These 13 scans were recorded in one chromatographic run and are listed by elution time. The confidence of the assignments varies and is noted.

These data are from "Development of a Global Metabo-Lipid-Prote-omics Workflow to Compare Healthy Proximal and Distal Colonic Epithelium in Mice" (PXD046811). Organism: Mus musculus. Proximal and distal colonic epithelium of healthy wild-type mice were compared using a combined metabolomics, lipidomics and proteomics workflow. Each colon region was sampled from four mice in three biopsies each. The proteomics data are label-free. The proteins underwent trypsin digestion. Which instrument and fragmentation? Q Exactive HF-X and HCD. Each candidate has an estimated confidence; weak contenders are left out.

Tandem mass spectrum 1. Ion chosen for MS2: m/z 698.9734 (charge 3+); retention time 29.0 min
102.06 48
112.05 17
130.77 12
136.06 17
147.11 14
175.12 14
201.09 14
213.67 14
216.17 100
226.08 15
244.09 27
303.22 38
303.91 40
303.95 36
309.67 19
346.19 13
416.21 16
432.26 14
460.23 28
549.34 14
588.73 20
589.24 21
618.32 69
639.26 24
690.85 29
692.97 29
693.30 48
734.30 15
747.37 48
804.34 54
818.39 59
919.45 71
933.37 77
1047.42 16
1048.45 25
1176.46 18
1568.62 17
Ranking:
* RMQN[+0.9840]DSAENETAEGEEKR	fairly high
PTMs: deamidation on N4 | Intensity explained: 63% | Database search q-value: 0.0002
Matched peaks: [(102.06, "imm(E)"), (136.06, "b2-NH3++"), (175.12, "y1"), (201.09, "int AE"), (244.09, "int QN[+0.9840]"), (303.22, "y2"), (309.67, "y5++"), (416.21, "b3"), (432.26, "y3"), (460.23, "y8++"), (588.73, "b10++"), (589.24, "b10++ 13C"), (618.32, "y5"), (639.26, "b11++"), (692.97, "parent-H2O+++"), (693.30, "parent-NH3+++"), (747.37, "y6"), (804.34, "b7"), (919.45, "y8"), (933.37, "b8"), (1047.42, "b9"), (1176.46, "b10")]

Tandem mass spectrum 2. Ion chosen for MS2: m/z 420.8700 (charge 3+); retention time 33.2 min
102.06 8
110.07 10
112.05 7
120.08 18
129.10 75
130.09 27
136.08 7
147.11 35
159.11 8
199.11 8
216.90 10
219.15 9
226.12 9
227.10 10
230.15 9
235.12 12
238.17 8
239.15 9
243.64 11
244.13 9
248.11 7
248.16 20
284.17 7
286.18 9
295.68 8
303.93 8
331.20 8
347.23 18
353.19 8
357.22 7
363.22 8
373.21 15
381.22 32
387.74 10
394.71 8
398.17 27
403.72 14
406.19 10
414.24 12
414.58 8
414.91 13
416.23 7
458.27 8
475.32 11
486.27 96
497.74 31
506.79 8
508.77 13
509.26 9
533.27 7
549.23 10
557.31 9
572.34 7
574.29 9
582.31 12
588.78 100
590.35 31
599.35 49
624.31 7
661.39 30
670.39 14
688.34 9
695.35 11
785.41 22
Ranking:
* PENGPAAQDPHK	high
PTMs: none | Intensity explained: 26% | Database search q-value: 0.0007
Matched peaks: [(102.06, "imm(E)"), (110.07, "imm(H)"), (129.10, "y1-H2O"), (130.09, "y1-NH3"), (147.11, "y1"), (199.11, "a2"), (227.10, "b2"), (284.17, "y2"), (363.22, "y3-H2O"), (381.22, "y3"), (398.17, "b4"), (549.23, "b6-NH3"), (624.31, "y5"), (695.35, "y6")]

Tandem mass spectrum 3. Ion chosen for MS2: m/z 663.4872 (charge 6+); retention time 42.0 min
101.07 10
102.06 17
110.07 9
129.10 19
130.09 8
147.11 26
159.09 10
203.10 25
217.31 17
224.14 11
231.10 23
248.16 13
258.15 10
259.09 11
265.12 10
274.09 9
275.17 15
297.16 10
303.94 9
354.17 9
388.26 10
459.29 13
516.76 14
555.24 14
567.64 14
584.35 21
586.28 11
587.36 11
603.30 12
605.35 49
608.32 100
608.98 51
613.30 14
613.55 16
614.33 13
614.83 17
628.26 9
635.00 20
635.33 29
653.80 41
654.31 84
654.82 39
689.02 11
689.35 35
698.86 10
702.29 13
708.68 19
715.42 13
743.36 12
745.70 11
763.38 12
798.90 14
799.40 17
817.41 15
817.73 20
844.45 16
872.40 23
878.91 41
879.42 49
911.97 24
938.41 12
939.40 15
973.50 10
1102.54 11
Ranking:
* AVKEDEAEPAQEEVPTQGEDPPVHSSNSAPQHPKPSR isolated at M+1	very low
Matched peaks: [(101.07, "imm(Q)"), (102.06, "imm(E)"), (110.07, "imm(H)"), (297.16, "int PAQ"), (584.35, "y5"), (608.32, "y17+++"), (628.26, "int PTQGED"), (654.31, "b6-H2O"), (708.68, "y20+++"), (743.36, "b7"), (817.41, "y23+++"), (872.40, "b8"), (911.97, "y17++")]

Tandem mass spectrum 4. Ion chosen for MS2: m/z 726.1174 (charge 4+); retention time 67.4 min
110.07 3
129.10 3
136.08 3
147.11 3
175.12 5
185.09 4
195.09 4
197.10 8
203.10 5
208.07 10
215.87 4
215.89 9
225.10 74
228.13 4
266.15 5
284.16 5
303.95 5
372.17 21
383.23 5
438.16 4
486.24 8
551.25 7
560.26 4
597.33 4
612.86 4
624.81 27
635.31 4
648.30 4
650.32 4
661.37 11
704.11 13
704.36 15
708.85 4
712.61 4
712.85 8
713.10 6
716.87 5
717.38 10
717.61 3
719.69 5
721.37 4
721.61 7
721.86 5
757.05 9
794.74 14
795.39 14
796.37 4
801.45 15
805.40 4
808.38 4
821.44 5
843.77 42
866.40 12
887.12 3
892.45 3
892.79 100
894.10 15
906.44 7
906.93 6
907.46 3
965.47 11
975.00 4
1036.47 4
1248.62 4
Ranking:
* SHFFLTLSRPVPGRPGDQGTDSSAASGR isolated at M+1	fairly high
PTMs: none | Intensity explained: 53% | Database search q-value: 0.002
Matched peaks: [(110.07, "imm(H)"), (175.12, "y1"), (197.10, "a2"), (225.10, "b2"), (372.17, "b3"), (635.31, "y7"), (704.11, "y27++++"), (704.36, "y27++++ 13C"), (721.37, "parent-H2O++++"), (721.61, "parent-NH3++++"), (721.86, "parent-NH3++++ 13C"), (757.05, "y23+++"), (794.74, "y24+++"), (808.38, "y17++"), (843.77, "y25+++"), (892.79, "y26+++"), (906.44, "y19++"), (1036.47, "y11")]

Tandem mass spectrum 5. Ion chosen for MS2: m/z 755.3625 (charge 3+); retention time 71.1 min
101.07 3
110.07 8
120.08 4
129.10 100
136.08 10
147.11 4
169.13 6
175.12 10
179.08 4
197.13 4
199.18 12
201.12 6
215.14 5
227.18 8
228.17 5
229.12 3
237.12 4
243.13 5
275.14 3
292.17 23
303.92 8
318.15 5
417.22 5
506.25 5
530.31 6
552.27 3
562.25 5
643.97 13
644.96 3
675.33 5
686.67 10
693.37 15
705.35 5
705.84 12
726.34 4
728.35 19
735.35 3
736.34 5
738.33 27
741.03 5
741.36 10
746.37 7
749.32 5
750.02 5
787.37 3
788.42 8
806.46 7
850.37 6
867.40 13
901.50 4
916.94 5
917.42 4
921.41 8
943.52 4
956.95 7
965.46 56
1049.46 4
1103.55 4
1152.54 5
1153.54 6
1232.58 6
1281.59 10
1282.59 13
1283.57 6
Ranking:
* [+43.0058]-YKPVC[+57.0215]NQVEC[+57.0215]HLYLNQR	low
* YK[+43.0058]PVC[+57.0215]NQVEC[+57.0215]HLYLNQR	very low
Matched peaks for the leading candidate: [(101.07, "imm(Q)"), (110.07, "imm(H)"), (136.08, "imm(Y)"), (175.12, "y1"), (179.08, "a1"), (318.15, "b2-NH3"), (417.22, "y3"), (530.31, "y4"), (552.27, "y8++"), (643.97, "y15+++"), (686.67, "y16+++"), (693.37, "y5"), (787.37, "y12++"), (806.46, "y6"), (867.40, "y13++"), (916.94, "y14++"), (943.52, "y7"), (956.95, "y15-NH3++"), (965.46, "y15++"), (1103.55, "y8"), (1232.58, "y9")]

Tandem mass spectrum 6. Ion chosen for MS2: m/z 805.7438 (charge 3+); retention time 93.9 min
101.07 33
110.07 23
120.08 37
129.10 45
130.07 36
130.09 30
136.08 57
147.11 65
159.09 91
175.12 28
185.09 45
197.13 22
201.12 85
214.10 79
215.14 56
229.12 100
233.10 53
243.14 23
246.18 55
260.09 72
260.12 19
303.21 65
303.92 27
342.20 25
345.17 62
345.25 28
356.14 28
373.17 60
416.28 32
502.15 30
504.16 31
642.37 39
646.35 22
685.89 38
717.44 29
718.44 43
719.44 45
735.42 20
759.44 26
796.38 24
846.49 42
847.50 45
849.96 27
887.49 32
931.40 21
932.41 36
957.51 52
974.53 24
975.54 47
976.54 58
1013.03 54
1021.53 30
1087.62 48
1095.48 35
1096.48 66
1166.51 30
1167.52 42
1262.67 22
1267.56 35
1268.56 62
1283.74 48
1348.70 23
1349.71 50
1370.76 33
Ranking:
* WWQSQNDVSPVSLQLDLDKR isolated at M+1	high
PTMs: none | Intensity explained: 31% | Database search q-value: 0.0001
Matched peaks: [(101.07, "imm(Q)"), (159.09, "imm(W)"), (175.12, "y1"), (303.21, "y2"), (342.20, "int LDL"), (345.17, "a2"), (373.17, "b2"), (642.37, "y11++"), (646.35, "y5"), (685.89, "y12++"), (735.42, "y13++"), (759.44, "y6"), (849.96, "y15++"), (887.49, "y7"), (957.51, "y17++"), (1013.03, "y18-NH3++"), (1021.53, "y18++"), (1087.62, "y9"), (1283.74, "y11"), (1370.76, "y12")]

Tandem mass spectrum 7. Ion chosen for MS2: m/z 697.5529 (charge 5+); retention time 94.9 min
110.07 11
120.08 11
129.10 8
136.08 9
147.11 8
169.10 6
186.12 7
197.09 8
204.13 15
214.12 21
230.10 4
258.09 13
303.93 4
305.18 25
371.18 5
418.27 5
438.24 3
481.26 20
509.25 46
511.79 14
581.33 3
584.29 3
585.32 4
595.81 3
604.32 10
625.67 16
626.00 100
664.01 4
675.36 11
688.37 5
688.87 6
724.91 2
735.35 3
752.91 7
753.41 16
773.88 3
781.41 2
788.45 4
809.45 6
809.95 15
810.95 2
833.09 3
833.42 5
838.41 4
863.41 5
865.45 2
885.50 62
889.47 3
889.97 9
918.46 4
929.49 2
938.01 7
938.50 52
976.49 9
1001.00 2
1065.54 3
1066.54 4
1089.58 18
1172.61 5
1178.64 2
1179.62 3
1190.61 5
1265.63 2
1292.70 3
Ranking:
* QLGGGYYVFPGASHNRFEHSLGVGYLAGC[+57.0215]LVR isolated at M+2	low
Matched peaks: [(110.07, "imm(H)"), (120.08, "imm(F)"), (136.08, "imm(Y)"), (604.32, "y5"), (675.36, "y6"), (788.45, "y7"), (833.09, "y23+++"), (833.42, "y23+++ 13C"), (838.41, "b8"), (889.47, "y16++"), (889.97, "y16++ 13C")]

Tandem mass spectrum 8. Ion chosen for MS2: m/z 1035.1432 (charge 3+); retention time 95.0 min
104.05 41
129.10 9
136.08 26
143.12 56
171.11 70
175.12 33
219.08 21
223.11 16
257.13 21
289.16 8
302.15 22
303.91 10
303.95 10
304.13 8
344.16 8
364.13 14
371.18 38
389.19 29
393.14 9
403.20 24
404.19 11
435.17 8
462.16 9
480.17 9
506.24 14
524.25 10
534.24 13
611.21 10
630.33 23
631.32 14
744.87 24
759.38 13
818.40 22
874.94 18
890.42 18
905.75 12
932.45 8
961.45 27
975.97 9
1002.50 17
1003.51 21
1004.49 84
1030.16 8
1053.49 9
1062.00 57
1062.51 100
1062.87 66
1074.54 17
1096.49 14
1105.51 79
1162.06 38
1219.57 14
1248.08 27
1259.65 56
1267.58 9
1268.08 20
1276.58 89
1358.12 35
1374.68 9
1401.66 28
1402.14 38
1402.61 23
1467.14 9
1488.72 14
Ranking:
* AVMSYGGDLSNGSDLFGGN[+0.9840]GKLAMQNLNDR isolated at M+1	fairly high
PTMs: deamidation on N19 | Intensity explained: 46%
Matched peaks: [(104.05, "imm(M)"), (136.08, "imm(Y)"), (143.12, "a2"), (171.11, "b2"), (175.12, "y1"), (219.08, "int MS"), (302.15, "b3"), (371.18, "b4-H2O"), (389.19, "b4"), (393.14, "int YGGD"), (534.24, "b5-H2O"), (630.33, "y11++"), (631.32, "y5"), (744.87, "y14++"), (759.38, "y6"), (818.40, "y15++"), (874.94, "y16++"), (890.42, "y7"), (932.45, "y17++"), (961.45, "y8"), (975.97, "y18++"), (1004.49, "y19++"), (1074.54, "y9"), (1259.65, "y11"), (1267.58, "y25-NH3++"), (1268.08, "y25-NH3++ 13C"), (1374.68, "y12"), (1488.72, "y14")]

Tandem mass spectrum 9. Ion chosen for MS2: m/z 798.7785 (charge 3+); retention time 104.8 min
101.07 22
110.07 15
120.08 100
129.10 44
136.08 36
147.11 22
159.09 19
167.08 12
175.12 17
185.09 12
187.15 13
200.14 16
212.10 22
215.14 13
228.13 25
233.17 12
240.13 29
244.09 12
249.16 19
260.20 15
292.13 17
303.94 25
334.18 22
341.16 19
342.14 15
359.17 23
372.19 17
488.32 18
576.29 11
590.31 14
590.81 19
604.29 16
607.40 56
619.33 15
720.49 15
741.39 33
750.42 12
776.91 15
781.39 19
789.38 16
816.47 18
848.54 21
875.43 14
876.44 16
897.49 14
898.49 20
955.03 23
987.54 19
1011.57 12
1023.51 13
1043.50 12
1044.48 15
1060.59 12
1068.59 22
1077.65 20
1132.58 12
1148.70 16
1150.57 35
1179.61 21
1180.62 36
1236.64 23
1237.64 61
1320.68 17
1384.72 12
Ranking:
* GSLNINEFKELATQQLPHLLK isolated at M+1	high
PTMs: none | Intensity explained: 36% | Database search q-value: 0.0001
Matched peaks: [(101.07, "imm(Q)"), (110.07, "imm(H)"), (120.08, "imm(F)"), (129.10, "y1-H2O"), (147.11, "y1"), (187.15, "y3++"), (240.13, "b3-H2O"), (260.20, "y2"), (372.19, "b4"), (607.40, "y5"), (720.49, "y6"), (848.54, "y7"), (875.43, "b8"), (955.03, "y16++"), (1011.57, "y17++"), (1068.59, "y18++"), (1077.65, "y9"), (1132.58, "b10"), (1148.70, "y10")]

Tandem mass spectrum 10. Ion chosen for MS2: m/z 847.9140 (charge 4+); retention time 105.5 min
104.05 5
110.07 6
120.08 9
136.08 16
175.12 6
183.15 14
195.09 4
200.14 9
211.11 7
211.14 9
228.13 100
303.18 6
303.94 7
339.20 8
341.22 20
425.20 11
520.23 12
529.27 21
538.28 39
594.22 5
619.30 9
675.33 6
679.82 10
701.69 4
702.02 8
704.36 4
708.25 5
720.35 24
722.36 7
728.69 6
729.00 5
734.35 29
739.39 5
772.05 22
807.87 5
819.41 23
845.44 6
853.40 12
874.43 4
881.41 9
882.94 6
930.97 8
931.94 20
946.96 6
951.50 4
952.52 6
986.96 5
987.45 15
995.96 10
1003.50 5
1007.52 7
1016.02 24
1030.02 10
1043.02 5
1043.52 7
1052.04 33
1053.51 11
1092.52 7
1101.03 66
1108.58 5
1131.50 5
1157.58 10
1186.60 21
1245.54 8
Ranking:
* HGMVIPSMYN[+0.9840]NLGLFINHYPNGVVTVNC[+57.0215]AR	fairly high
* HGMVIPSMYNN[+0.9840]LGLFINHYPNGVVTVNC[+57.0215]AR	very low
PTMs: deamidation on N10 and carbamidomethylation on C28 | Intensity explained: 33% | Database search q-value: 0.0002
Matched peaks for the leading candidate: [(104.05, "imm(M)"), (110.07, "imm(H)"), (120.08, "imm(F)"), (136.08, "imm(Y)"), (175.12, "y1"), (195.09, "b2"), (425.20, "b4"), (520.23, "y4"), (538.28, "b5"), (594.22, "int PSMYN[+0.9840]"), (619.30, "y5"), (679.82, "b12++"), (704.36, "b7-H2O"), (720.35, "y6"), (722.36, "b7"), (819.41, "y7"), (853.40, "b8"), (930.97, "y16++"), (1016.02, "y18++"), (1131.50, "b10"), (1186.60, "y11"), (1245.54, "b11")]

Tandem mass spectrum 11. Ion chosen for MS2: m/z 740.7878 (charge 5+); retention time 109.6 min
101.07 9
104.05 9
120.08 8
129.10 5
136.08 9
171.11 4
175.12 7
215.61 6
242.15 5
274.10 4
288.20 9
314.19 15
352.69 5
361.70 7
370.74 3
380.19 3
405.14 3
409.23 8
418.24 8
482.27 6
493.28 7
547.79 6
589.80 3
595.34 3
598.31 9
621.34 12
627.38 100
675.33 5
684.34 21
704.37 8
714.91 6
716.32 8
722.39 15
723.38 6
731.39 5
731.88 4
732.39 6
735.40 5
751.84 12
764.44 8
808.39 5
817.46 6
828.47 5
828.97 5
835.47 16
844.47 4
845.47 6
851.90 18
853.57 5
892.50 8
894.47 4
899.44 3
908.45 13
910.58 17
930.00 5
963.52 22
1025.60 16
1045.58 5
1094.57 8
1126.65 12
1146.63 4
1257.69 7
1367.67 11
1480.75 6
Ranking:
* LFLKKPTETQELVQQVLSLATQDSDNPDLRDR isolated at M+2	medium
Matched peaks: [(101.07, "imm(Q)"), (120.08, "imm(F)"), (175.12, "y1"), (595.34, "b15+++"), (714.91, "b12++"), (716.32, "y12++"), (751.84, "y13++"), (764.44, "b13++"), (808.39, "y14++"), (828.47, "b14++"), (828.97, "b14++ 13C"), (851.90, "y15++"), (892.50, "b15++"), (899.44, "y16-H2O++"), (908.45, "y16++")]

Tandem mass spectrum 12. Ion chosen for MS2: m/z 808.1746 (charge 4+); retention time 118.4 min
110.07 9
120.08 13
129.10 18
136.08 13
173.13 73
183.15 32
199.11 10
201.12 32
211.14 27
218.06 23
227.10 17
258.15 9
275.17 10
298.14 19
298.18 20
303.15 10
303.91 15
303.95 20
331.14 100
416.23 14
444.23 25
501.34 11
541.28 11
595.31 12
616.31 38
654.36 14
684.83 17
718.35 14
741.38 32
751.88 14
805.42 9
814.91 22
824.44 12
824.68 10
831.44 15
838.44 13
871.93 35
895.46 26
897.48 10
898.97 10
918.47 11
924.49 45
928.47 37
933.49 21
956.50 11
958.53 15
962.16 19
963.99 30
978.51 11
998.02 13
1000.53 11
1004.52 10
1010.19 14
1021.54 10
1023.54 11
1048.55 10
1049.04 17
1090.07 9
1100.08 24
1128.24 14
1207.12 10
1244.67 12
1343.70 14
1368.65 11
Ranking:
* SLPYKGGNTLTGLALNFIFENSFKPEAGSR isolated at M+1	fairly high
PTMs: none | Intensity explained: 37% | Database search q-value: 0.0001
Matched peaks: [(120.08, "imm(F)"), (136.08, "imm(Y)"), (173.13, "a2"), (201.12, "b2"), (298.14, "int PEA"), (298.18, "b3"), (595.31, "b12++"), (616.31, "y6"), (684.83, "y12++"), (741.38, "y13++"), (814.91, "y14++"), (871.93, "y15++"), (918.47, "b9"), (928.47, "y16++"), (963.99, "y17++"), (978.51, "y9"), (1010.19, "y28+++"), (1049.04, "y19++"), (1368.65, "y12")]

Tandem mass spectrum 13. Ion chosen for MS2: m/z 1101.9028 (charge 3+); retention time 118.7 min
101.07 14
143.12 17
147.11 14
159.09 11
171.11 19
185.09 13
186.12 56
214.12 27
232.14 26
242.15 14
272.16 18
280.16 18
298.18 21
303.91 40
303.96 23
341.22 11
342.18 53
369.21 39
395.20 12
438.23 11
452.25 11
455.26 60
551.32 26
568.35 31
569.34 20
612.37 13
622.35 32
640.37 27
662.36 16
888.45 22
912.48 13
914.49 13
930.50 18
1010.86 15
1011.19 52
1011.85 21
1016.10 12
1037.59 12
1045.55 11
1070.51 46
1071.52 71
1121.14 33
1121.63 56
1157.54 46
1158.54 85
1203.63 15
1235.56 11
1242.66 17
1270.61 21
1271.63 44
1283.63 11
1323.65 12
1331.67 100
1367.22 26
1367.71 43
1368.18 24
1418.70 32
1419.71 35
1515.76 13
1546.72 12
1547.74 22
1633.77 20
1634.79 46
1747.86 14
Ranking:
* GITPSLAPC[+57.0215]EGDGLN[+0.9840]ALLEDLQSQHQALLLK isolated at M+1	low
* GITPSLAPC[+57.0215]EGDGLNALLEDLQ[+0.9840]SQHQALLLK isolated at M+1	very low
* GITPSLAPC[+57.0215]EGDGLNALLEDLQSQHQ[+0.9840]ALLLK isolated at M+1	very low
* GITPSLAPC[+57.0215]EGDGLNALLEDLQSQ[+0.9840]HQALLLK isolated at M+1	very low
Matched peaks for the leading candidate: [(101.07, "imm(Q)"), (143.12, "a2"), (147.11, "y1"), (171.11, "b2"), (272.16, "b3"), (341.22, "a4"), (369.21, "b4"), (438.23, "b5-H2O"), (551.32, "b6-H2O"), (612.37, "a7"), (622.35, "b7-H2O"), (640.37, "b7"), (1011.19, "y28+++"), (1203.63, "y22++"), (1323.65, "y24-NH3++")]